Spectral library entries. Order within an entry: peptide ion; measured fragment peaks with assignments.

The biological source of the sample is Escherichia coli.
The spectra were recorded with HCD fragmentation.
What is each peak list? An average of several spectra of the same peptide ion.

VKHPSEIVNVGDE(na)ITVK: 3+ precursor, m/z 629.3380
mz[130.087]=12.4 = y1-NH3
mz[130.107]=5.1
mz[136.077]=9.7
mz[147.114]=21.2 = y1
mz[153.104]=2.8
mz[157.110]=2.7
mz[157.135]=4.7
mz[159.093]=3.4
mz[169.135]=3.8
mz[173.129]=2.2 = internal TV-CO
mz[175.120]=9.0
mz[183.151]=5.9
mz[185.130]=2.3
mz[189.071]=2.6
mz[197.130]=4.5
mz[200.141]=3.5
mz[201.107]=2.8
mz[201.126]=2.5 = internal TV
mz[203.122]=3.2
mz[210.162]=4.5 = b2-H2O
mz[211.145]=3.1 = b2-NH3
mz[217.119]=4.2
mz[228.172]=19.3 = b2
mz[231.126]=39.1
mz[235.121]=18.6 = internal HP
mz[244.167]=4.6
mz[246.183]=7.4 = y2
mz[266.163]=2.3 = internal KH
mz[314.137]=3.8 = internal PSE
mz[314.174]=8.3
mz[347.223]=20.3
mz[365.232]=9.8 = b3
mz[399.226]=2.4
mz[427.223]=3.7 = internal PSEI
mz[455.259]=3.0
mz[460.317]=2.7 = y4
mz[488.268]=3.3
mz[507.935]=3.8 = y14(3+)
mz[513.770]=3.4
mz[527.267]=4.2
mz[529.315]=3.7
mz[532.263]=4.9
mz[536.295]=7.9
mz[536.795]=28.4
mz[547.617]=11.0
mz[553.620]=34.2 = y15(3+)
mz[559.945]=2.8
mz[589.355]=4.5
mz[604.832]=2.4 = y11(2+)
mz[607.289]=5.2
mz[611.305]=2.5
mz[614.298]=3.3
mz[619.654]=2.6
mz[620.303]=4.2
mz[621.359]=6.7
mz[623.662]=2.5 = p-NH3(3+)
mz[634.318]=4.1
mz[640.352]=4.1
mz[666.336]=3.0
mz[683.343]=3.6
mz[683.845]=6.4
mz[698.330]=4.8
mz[707.341]=4.8
mz[712.871]=5.7 = y13(2+)
mz[713.861]=3.8 = b13(2+)
mz[723.356]=3.9
mz[724.362]=4.2
mz[748.387]=4.1
mz[750.389]=3.3
mz[752.394]=5.1 = y14-H2O(2+)
mz[756.879]=4.1
mz[761.397]=100.0 = y14(2+)
mz[770.396]=3.2 = b14(2+)
mz[783.391]=8.1 = y7
mz[797.893]=6.3
mz[811.917]=5.9 = b15-H2O(2+)
mz[820.921]=22.4 = b15(2+)
mz[828.419]=2.8
mz[829.424]=3.3
mz[829.926]=32.2 = y15(2+)
mz[860.487]=4.6
mz[861.487]=5.0
mz[882.459]=4.3 = y8
mz[894.470]=2.9
mz[933.437]=3.8
mz[943.485]=2.4
mz[974.549]=6.2
mz[975.525]=5.0
mz[996.502]=8.4 = y9
mz[1057.624]=5.4
mz[1062.485]=3.2
mz[1072.579]=4.5
mz[1095.573]=5.0 = y10
mz[1138.561]=2.7
mz[1175.559]=2.9
mz[1258.603]=4.5
mz[1276.612]=3.1
mz[1375.684]=4.0
mz[1424.731]=6.3 = y13
mz[1521.777]=3.4 = y14
Assignment confidence: 0.99

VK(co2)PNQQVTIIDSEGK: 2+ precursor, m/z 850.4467
mz[129.103]=100.0 = y1-H2O
mz[130.087]=6.2 = y1-NH3
mz[147.113]=11.9 = y1
mz[175.119]=4.2
mz[183.150]=3.5
mz[186.124]=4.3 = y2-H2O
mz[204.135]=21.4 = y2
mz[211.145]=3.9
mz[212.103]=9.1 = internal PN
mz[215.139]=3.0 = internal TI
mz[217.118]=8.1
mz[226.083]=3.6
mz[226.119]=3.5
mz[226.156]=3.0
mz[228.171]=16.8
mz[230.115]=3.4
mz[244.094]=5.0
mz[244.130]=5.2
mz[244.166]=3.8 = a2
mz[246.181]=5.5
mz[254.150]=8.3 = b2-H2O
mz[314.172]=11.0
mz[315.170]=5.6 = y3-H2O
mz[324.192]=3.6
mz[333.185]=8.3
mz[340.162]=8.1 = internal PNQ
mz[341.180]=3.5
mz[341.220]=6.9 = a3
mz[342.181]=4.0
mz[343.164]=3.9
mz[357.216]=3.2
mz[420.210]=18.1 = y4
mz[428.215]=8.4
mz[453.235]=6.3
mz[468.220]=7.0 = internal PNQQ
mz[535.235]=14.8 = y5
mz[550.264]=3.2
mz[567.290]=8.8 = internal PNQQV
mz[647.816]=2.4
mz[648.320]=15.3 = y6
mz[695.384]=3.9
mz[697.351]=4.9
mz[704.343]=3.6
mz[706.359]=8.9 = y13-NH3(2+)
mz[714.871]=35.9 = y13(2+)
mz[719.362]=4.0
mz[728.373]=4.1
mz[735.423]=9.7
mz[761.406]=7.5 = y7
mz[763.411]=5.0
mz[769.914]=3.9
mz[770.409]=6.4
mz[778.918]=30.7
mz[781.424]=4.0
mz[809.891]=3.3
mz[810.391]=5.2
mz[819.407]=3.2
mz[820.437]=2.8 = b7-H2O
mz[828.455]=15.7
mz[828.952]=17.8
mz[832.413]=8.2
mz[840.917]=4.9
mz[841.429]=10.6
mz[862.452]=21.7 = y8
mz[894.507]=3.9
mz[909.516]=4.4
mz[961.524]=11.5 = y9
mz[1009.542]=4.4
mz[1072.559]=4.2 = y10-NH3
mz[1089.582]=7.8 = y10
mz[1217.637]=6.0 = y11
mz[1331.692]=6.2 = y12
mz[1411.716]=4.6 = y13-NH3
mz[1428.735]=39.9 = y13
Assignment confidence: 0.99

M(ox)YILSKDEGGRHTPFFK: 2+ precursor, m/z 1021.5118
mz[120.082]=13.0 = imm(F)
mz[127.088]=8.7
mz[129.103]=98.9 = y1-H2O
mz[130.087]=11.0 = y1-NH3
mz[136.077]=14.3 = imm(Y)
mz[147.114]=18.0 = y1
mz[155.083]=28.2
mz[166.062]=6.8
mz[169.135]=5.9
mz[175.120]=6.9
mz[187.146]=6.1
mz[216.136]=7.4
mz[217.083]=6.0
mz[230.152]=7.0
mz[235.121]=35.6
mz[238.120]=19.2
mz[239.117]=5.5
mz[242.188]=10.0
mz[245.130]=8.8
mz[248.116]=7.8
mz[249.100]=24.5
mz[249.161]=9.7
mz[251.152]=5.8
mz[256.131]=47.9
mz[266.127]=12.6
mz[267.110]=26.0
mz[277.157]=7.4 = y2-NH3
mz[294.184]=22.8 = y2
mz[314.173]=9.0
mz[323.211]=13.6
mz[341.223]=25.0
mz[348.169]=10.5
mz[351.205]=17.0
mz[365.196]=17.2
mz[366.179]=28.9
mz[369.216]=20.9
mz[464.265]=8.1
mz[471.783]=7.7
mz[480.788]=7.9
mz[497.313]=18.5
mz[523.785]=6.1 = y9(2+)
mz[538.307]=40.3 = y4
mz[545.317]=10.8
mz[554.323]=7.0
mz[588.306]=11.6 = y10(2+)
mz[593.322]=5.5
mz[619.343]=6.3
mz[639.355]=7.5 = y5
mz[709.867]=8.1 = y12(2+)
mz[717.876]=8.1
mz[726.882]=12.8
mz[731.424]=10.0
mz[753.385]=20.6 = y13(2+)
mz[762.416]=5.9
mz[767.412]=7.2
mz[776.417]=21.6 = y6
mz[798.518]=19.9
mz[801.420]=7.8
mz[809.926]=24.5 = y14(2+)
mz[832.472]=8.5
mz[849.450]=7.1
mz[853.454]=12.9
mz[857.954]=28.2 = y15-NH3(2+)
mz[858.211]=9.8
mz[862.488]=100.0
mz[862.712]=11.8
mz[862.966]=28.9
mz[866.466]=18.1 = y15(2+)
mz[914.490]=8.0
mz[938.993]=6.5 = y16-H2O(2+)
mz[939.486]=10.4 = y16-H2O(2+) iso1
mz[948.003]=25.8 = y16(2+)
mz[951.822]=7.4
mz[977.837]=7.4
mz[978.169]=10.9
mz[978.508]=8.1
mz[983.842]=10.3
mz[984.178]=16.2
mz[984.506]=16.0
mz[997.533]=12.3
mz[1026.877]=6.7
mz[1046.557]=12.1 = y9
mz[1055.525]=6.2
mz[1062.558]=8.3
mz[1105.575]=14.2
mz[1117.262]=8.0
mz[1161.591]=8.0
mz[1162.559]=9.2
mz[1170.098]=10.4
mz[1175.606]=15.2 = y10
mz[1235.628]=7.4
mz[1243.634]=16.9
mz[1290.631]=19.7 = y11
mz[1312.666]=7.8
mz[1349.702]=7.5
mz[1358.693]=51.3
mz[1418.729]=6.9 = y12
mz[1475.757]=9.0
mz[1505.764]=15.6 = y13
mz[1618.841]=10.1 = y14
Assignment confidence: 0.99